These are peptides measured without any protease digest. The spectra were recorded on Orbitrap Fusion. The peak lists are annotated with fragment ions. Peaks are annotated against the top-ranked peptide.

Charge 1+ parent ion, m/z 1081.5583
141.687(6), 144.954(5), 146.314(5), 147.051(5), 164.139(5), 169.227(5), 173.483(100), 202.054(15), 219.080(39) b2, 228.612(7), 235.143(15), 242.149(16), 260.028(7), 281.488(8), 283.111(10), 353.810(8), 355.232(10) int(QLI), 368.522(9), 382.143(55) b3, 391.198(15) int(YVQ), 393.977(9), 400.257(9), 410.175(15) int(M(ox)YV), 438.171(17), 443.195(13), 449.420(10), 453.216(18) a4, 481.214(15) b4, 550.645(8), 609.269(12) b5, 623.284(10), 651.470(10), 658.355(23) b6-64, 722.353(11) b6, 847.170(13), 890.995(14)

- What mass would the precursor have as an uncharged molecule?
  First m/z − 1.00728, then × 1: 1080.551 Da.

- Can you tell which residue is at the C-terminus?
  V, valine.

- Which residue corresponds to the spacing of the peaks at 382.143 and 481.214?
  Difference 99.071, in line with valine (V) (residue mass 99.068).

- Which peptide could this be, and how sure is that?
  - AM(ox)YVQLIEV - 0.99